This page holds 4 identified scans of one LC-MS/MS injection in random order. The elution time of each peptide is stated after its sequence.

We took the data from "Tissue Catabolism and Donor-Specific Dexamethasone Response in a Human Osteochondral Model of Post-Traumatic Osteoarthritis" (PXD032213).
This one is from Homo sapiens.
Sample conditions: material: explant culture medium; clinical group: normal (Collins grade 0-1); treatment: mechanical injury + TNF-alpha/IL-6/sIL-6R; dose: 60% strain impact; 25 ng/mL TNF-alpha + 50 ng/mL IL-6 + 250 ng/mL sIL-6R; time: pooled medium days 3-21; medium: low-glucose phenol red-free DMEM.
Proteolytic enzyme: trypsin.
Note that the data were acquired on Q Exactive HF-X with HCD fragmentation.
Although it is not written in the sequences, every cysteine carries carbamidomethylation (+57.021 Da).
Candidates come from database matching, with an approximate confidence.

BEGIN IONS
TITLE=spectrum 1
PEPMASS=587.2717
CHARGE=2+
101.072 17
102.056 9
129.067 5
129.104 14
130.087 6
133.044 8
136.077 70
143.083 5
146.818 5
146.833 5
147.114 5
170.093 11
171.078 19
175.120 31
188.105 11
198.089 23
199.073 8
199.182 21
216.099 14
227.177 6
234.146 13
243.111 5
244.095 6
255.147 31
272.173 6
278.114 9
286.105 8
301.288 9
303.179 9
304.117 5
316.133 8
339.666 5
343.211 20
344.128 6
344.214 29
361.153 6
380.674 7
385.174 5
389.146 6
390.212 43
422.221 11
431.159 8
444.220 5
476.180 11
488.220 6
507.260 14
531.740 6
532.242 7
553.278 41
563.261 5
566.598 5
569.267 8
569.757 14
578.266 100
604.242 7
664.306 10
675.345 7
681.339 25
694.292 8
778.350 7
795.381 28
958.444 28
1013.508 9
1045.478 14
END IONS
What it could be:
* QSYNQYSQR, 99%
Annotation: 101.07 = a1, 136.08 = Imm-Y, 175.12 = y1, 188.11 = a2, 198.09 = b2-H2O, 199.07 = b2-NH3, 216.10 = b2, 243.11 = NQ internal, 278.11 = YN internal, 303.18 = y2, 361.15 = b3-H2O, 390.21 = y3, 476.18 = b4-NH3, 553.28 = y4, 578.27 = p-H2O(2+), 604.24 = b5-NH3, 664.31 = y5-NH3, 681.34 = y5, 778.35 = y6-NH3, 795.38 = y6, 958.44 = y7, 1045.48 = y8
RT: 13.0 min

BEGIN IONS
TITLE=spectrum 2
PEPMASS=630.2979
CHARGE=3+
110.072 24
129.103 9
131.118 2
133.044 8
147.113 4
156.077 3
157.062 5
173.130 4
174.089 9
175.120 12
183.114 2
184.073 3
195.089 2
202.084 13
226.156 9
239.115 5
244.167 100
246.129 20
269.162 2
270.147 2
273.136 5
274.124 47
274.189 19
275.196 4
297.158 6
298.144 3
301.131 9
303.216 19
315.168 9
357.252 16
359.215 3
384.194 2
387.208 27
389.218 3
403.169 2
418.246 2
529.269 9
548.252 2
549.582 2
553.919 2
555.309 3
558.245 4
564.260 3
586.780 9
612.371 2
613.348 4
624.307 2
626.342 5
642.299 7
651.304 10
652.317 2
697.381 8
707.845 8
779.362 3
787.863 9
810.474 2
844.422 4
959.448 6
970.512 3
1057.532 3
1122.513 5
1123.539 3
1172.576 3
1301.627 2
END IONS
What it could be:
* NSLCIEN[+0.9840]SCIAAHDKR, 99%
Annotation: 110.07 = Imm-H, 133.04 = Imm-C(cam), 174.09 = a2, 175.12 = y1, 184.07 = b2-H2O, 202.08 = b2, 297.16 = b3-H2O, 298.14 = b3-NH3, 303.22 = y2, 315.17 = b3, 387.21 = LCI internal, 403.17 = CIE internal, 418.25 = y3, 529.27 = y9(2+), 555.31 = y4, 586.78 = y10(2+), 626.34 = y5, 642.30 = y11-H2O(2+), 651.30 = y11(2+), 697.38 = y6, 707.85 = y12(2+), 787.86 = y13(2+), 810.47 = y7, 1057.53 = y9
RT: 18.2 min

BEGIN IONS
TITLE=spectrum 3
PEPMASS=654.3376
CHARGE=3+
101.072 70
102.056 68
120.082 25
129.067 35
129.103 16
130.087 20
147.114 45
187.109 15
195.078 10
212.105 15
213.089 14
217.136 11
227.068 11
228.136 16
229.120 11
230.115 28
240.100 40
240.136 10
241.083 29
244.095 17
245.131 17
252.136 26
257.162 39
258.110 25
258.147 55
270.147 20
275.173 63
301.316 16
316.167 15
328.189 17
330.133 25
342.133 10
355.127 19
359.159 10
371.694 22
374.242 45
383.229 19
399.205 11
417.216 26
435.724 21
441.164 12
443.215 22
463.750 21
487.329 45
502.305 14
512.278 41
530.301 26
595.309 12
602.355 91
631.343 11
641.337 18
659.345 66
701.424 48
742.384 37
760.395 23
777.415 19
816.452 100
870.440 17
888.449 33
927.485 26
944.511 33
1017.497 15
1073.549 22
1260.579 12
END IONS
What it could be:
* FPATLETQEQDVDLVQK, 85%
* PFATLETQEQDVDLVQK, 15%
The order of two neighbouring residues is in doubt.
Annotation, assuming the first: 101.07 = Imm-Q, 102.06 = Imm-E, 120.08 = Imm-F, 129.10 = y1-H2O, 130.09 = y1-NH3, 147.11 = y1, 212.11 = TQ-H2O internal, 217.14 = a2, 228.14 = VQ internal, 229.12 = DL internal, 230.12 = TQ internal, 240.10 = QE-H2O internal, 244.10 = QD internal, 245.13 = b2, 252.14 = PAT-H2O internal, 257.16 = y2-H2O, 258.11 = QE internal, 258.15 = y2-NH3, 270.15 = PAT internal, 275.17 = y2, 316.17 = b3, 328.19 = VDL internal, 330.13 = DVD internal, 359.16 = ETQ internal, 374.24 = y3, 383.23 = PATL internal, 399.21 = b4-H2O, 417.22 = b4, 443.22 = DVDL internal, 463.75 = y8-H2O(2+), 487.33 = y4, 502.31 = a5, 512.28 = PATLE internal, 530.30 = b5, 602.36 = y5, 641.34 = b6-H2O, 659.35 = b6, 701.42 = y6, 742.38 = b7-H2O, 760.40 = b7, 816.45 = y7, 870.44 = b8-H2O, 888.45 = b8, 927.49 = y8-NH3, 944.51 = y8, 1017.50 = b9, 1073.55 = y9, 1260.58 = b11
RT: 34.0 min

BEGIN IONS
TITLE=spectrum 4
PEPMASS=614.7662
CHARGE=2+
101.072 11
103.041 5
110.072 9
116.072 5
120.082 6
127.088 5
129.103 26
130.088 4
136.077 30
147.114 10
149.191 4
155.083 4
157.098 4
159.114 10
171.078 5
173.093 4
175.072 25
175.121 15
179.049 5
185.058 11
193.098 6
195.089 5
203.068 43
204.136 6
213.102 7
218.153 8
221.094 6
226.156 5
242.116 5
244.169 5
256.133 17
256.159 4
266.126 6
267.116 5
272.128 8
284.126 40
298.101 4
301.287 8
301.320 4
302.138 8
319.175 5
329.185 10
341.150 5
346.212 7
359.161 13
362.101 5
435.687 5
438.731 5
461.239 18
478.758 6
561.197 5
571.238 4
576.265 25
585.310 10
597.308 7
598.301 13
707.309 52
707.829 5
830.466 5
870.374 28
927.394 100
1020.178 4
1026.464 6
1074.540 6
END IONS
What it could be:
* N[+0.9840]SVGYMDDQAK, 98%
Annotation: 101.07 = Imm-Q, 129.10 = y1-H2O, 130.09 = y1-NH3, 136.08 = Imm-Y, 147.11 = y1, 157.10 = VG internal, 175.07 = a2, 185.06 = b2-H2O, 193.10 = GY-CO internal, 203.07 = b2, 218.15 = y2, 221.09 = GY internal, 284.13 = b3-H2O, 302.14 = b3, 329.19 = y3-NH3, 341.15 = b4-H2O, 346.21 = y3, 359.16 = b4, 435.69 = y7(2+), 461.24 = y4, 576.27 = y5, 707.31 = y6, 870.37 = y7, 927.39 = y8, 1026.46 = y9
RT: 18.1 min